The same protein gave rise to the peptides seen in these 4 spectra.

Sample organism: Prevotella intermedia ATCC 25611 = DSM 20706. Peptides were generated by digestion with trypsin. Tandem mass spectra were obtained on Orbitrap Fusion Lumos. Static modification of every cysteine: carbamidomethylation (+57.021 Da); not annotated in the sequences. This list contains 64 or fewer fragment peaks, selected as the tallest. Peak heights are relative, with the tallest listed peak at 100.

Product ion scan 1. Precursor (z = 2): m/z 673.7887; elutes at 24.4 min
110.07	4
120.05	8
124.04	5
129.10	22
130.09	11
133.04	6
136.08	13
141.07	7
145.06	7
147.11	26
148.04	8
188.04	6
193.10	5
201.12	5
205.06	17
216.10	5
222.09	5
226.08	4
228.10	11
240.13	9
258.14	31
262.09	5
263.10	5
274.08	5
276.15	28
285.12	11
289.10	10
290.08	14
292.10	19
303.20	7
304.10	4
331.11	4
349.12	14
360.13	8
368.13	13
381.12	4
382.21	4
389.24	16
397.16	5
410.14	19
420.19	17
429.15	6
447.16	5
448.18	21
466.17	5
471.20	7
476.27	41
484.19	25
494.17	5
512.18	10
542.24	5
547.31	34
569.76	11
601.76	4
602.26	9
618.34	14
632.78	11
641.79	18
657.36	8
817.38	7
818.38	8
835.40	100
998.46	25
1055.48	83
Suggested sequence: SGM(ox)GYCGAASIEK
Match confidence: 0.99
Peak assignments:
  147.11 y1
  276.15 y2
  389.24 y3
  476.27 y4
  547.31 y5
  618.34 y6
  835.40 y8
  998.46 y9
  1055.48 y10
  601.76 y11++
  145.06 b2
  292.10 b3
  349.12 b4
  512.18 b5
  129.10 y1-H2O
  130.09 y1-NH3
  258.14 y2-H2O
  657.36 y7-H2O
  817.38 y8-H2O
  818.38 y8-NH3
  569.76 y11-CH4SO++
  228.10 b3-CH4SO
  274.08 b3-H2O
  285.12 b4-CH4SO
  331.11 b4-H2O
  448.18 b5-CH4SO
  494.17 b5-H2O
  484.19 a5
  641.79 precursor-CH4SO++
  201.12 SI internal
  205.06 GM(ox) internal
  262.09 GM(ox)G internal
  289.10 CGA internal
  360.13 CGAA internal
  368.13 M(ox)GY internal
  381.12 GYC internal
  133.04 Imm-C(cam)
  136.08 Imm-Y

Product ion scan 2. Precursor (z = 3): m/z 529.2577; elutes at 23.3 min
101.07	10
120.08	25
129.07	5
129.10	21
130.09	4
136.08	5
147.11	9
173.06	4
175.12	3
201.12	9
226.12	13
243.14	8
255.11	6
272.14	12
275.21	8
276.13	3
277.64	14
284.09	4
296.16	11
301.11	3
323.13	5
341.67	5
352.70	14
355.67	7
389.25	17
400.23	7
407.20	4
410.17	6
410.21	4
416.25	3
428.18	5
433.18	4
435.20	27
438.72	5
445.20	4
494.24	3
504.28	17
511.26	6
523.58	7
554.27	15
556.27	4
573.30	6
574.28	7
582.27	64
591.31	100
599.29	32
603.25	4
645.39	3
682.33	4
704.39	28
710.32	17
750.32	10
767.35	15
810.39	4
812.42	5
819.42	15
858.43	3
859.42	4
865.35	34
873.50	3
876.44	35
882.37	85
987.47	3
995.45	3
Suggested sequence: DRYFQGDISDNKK
Match confidence: 0.99
Peak assignments:
  147.11 y1
  275.21 y2
  389.25 y3
  504.28 y4
  591.31 y5
  296.16 y5++
  704.39 y6
  352.70 y6++
  819.42 y7
  410.21 y7++
  876.44 y8
  438.72 y8++
  272.14 b2
  435.20 b3
  582.27 b4
  710.32 b5
  355.67 b5++
  767.35 b6
  882.37 b7
  995.45 b8
  129.10 y1-H2O
  130.09 y1-NH3
  573.30 y5-H2O
  574.28 y5-NH3
  858.43 y8-H2O
  859.42 y8-NH3
  987.47 y9-NH3
  494.24 y9-NH3++
  255.11 b2-NH3
  750.32 b6-NH3
  865.35 b7-NH3
  433.18 b7-NH3++
  407.20 a3
  554.27 a4
  682.33 a5
  523.58 precursor-NH3+++
  173.06 GD internal
  201.12 IS internal
  243.14 NK internal
  276.13 FQ internal
  301.11 QGD internal
  445.20 SDNK internal
  101.07 Imm-Q
  120.08 Imm-F
  136.08 Imm-Y

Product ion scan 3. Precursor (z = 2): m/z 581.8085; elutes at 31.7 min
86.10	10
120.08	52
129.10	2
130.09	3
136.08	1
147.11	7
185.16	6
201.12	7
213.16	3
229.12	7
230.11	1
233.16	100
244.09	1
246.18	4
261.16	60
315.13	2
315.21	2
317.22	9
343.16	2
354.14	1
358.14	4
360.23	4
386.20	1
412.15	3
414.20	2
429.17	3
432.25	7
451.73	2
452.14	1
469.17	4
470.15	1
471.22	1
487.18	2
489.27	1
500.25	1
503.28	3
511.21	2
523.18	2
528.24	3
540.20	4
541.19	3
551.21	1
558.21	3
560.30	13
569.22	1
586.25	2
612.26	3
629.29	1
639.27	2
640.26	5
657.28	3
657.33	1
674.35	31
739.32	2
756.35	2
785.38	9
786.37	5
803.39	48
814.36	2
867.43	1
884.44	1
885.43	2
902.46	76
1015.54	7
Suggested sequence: FLVENGADAVK
Match confidence: 0.99
Peak assignments:
  147.11 y1
  246.18 y2
  317.22 y3
  432.25 y4
  503.28 y5
  560.30 y6
  674.35 y7
  803.39 y8
  902.46 y9
  451.73 y9++
  1015.54 y10
  261.16 b2
  360.23 b3
  489.27 b4
  129.10 y1-H2O
  130.09 y1-NH3
  785.38 y8-H2O
  884.44 y9-H2O
  885.43 y9-NH3
  233.16 a2
  185.16 LV-CO internal
  201.12 VE-CO internal
  213.16 LV internal
  229.12 VE internal
  244.09 EN internal
  315.13 GADA internal
  343.16 VEN internal
  358.14 NGAD internal
  86.10 Imm-L/I
  120.08 Imm-F

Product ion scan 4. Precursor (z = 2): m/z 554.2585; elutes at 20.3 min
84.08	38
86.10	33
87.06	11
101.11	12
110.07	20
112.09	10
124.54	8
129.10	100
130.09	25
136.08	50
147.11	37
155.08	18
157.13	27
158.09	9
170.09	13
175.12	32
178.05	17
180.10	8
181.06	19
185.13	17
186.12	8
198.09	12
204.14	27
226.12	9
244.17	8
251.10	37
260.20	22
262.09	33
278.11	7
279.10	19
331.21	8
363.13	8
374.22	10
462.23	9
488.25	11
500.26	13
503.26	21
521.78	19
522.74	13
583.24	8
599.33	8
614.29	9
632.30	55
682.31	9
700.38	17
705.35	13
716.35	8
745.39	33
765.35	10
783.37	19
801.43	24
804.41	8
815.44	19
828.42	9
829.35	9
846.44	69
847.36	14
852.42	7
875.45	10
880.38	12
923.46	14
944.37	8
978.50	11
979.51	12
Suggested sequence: NM(ox)TIEEQAR
Match confidence: 0.99
Peak assignments:
  175.12 y1
  374.22 y3
  503.26 y4
  632.30 y5
  745.39 y6
  846.44 y7
  262.09 b2
  363.13 b3
  158.09 y1-NH3
  614.29 y5-H2O
  198.09 b2-CH4SO
  87.06 a1
  86.10 Imm-L/I
  112.09 Imm-R-NH3

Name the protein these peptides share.
Inosine-5'-monophosphate dehydrogenase (guaB, A0A0S3ULB8).

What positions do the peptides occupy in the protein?
NMTIEEQAR (88-96), FLVENGADAVK (300-310), DRYFQGDISDNKK (416-428), SGMGYCGAASIEK (457-469).

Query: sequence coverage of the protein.
covered=46; length=504 residues; coverage=9%